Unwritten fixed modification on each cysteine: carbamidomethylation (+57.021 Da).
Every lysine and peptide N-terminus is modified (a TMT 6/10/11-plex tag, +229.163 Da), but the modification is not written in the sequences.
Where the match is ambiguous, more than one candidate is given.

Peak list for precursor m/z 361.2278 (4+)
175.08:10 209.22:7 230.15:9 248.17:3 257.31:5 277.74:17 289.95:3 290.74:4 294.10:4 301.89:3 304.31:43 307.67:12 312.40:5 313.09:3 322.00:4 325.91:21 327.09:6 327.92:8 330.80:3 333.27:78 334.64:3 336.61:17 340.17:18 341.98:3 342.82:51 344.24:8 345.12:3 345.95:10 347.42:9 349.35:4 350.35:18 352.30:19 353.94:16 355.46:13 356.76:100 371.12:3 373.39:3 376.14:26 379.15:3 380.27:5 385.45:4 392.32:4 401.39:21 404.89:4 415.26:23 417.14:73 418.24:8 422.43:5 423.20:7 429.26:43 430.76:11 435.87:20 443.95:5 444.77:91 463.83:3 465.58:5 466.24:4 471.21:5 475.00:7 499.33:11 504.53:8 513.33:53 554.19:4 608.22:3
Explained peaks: y1 +R at 175.08 | y2 +E at 304.31 | y3 +L at 417.14 | y4 +H at 554.19 | y4++ at 277.74 | b3++ +KIT at 401.39 | b4++ +S at 444.77 | b5++ +H at 513.33 | b5+++ at 342.82 | b4-H2O++ at 435.87 | b5-H2O++ at 504.53 | prec-H2O++++ at 356.76 | y3 isotope at 418.24
Sequence: KITSHLER
How sure: very high
Elemental formula: C58[13C]8H114N16[15N]2O17 | Calculated monoisotopic mass: 1440.8818 Da | Cleavages seen: 5 of 7 | Source protein: CDK2-associated and cullin domain-containing protein 1 (Cacul1, Q8R0X2) | Neutral mass: 1440.882 Da | Stretches of unproven order: K1-T3

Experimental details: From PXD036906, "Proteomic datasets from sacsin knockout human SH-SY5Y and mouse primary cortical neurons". Source species: Mus musculus. The enzyme used for digestion was trypsin. Precursors were fragmented using CID. Fragment m/z values are accurate only to about 0.5.